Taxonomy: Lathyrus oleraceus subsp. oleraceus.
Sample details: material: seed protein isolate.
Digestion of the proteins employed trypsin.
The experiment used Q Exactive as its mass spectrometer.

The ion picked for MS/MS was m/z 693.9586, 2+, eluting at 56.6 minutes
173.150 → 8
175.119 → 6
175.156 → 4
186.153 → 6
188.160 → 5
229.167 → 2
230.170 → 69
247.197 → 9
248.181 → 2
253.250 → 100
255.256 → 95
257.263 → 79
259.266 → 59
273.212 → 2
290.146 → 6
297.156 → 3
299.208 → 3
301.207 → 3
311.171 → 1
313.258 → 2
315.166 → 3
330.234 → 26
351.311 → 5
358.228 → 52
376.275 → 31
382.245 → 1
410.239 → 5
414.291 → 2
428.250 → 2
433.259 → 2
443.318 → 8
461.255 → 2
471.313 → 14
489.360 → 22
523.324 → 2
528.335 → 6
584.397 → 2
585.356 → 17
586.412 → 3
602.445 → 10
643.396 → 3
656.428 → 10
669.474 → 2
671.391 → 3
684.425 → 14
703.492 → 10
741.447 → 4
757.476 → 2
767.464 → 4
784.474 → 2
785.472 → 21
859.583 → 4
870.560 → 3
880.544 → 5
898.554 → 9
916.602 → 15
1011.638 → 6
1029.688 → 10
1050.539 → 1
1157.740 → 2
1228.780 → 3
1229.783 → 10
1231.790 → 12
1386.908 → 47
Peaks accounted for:
376.275: y1
489.360: y2
602.445: y3
703.492: y4
859.583: y6
916.602: y7
1029.688: y8
358.228: b1
471.313: b2
528.335: b3
585.356: b4
684.425: b5
785.472: b6
898.554: b7
1011.638: b8
767.464: b6-18
880.544: b7-18
330.234: a1
443.318: a2
656.428: a5
757.476: a6
870.560: a7
1386.908: p
315.166: internal GGVT
230.170: cleaved tag
Proposed peptides:
1) (tmt)-QIGGVTILK(tmt) (99%)
Share of listed intensity explained: 48%
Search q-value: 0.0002
Protein: ATP-dependent (S)-NAD(P)H-hydrate dehydratase (KIW84_014939, A0A9D5H090)
Protein's organism: Pisum sativum
Residues whose order the peaks leave open: none